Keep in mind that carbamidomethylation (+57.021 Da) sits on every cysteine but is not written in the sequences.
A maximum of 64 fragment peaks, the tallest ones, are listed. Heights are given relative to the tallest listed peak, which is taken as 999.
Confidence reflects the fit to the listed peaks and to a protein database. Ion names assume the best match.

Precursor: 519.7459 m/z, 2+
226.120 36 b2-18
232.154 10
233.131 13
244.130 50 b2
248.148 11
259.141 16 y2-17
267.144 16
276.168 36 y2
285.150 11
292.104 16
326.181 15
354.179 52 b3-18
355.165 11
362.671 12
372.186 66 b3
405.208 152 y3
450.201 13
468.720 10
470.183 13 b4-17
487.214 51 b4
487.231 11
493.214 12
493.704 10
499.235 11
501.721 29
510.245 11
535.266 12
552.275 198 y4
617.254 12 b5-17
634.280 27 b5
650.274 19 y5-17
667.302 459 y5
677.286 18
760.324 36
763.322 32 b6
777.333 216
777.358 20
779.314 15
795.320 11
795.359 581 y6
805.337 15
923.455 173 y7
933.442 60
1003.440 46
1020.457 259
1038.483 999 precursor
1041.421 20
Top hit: DKQDFETR - firm, 99%
Modifications: none; Mass error: -0.5 ppm; Matched intensity: 76%; Backbone bonds with an ion: 6 of 7; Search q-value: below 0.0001; Taxon: Akkermansia muciniphila

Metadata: This one is from Akkermansia muciniphila ATCC BAA-835. The sample: strain: ATCC BAA-835; treatment: monoculture; medium: BHI base medium; material: cell pellet; time: 24 h. Proteins were proteolysed with trypsin. Data acquired on timsTOF Pro.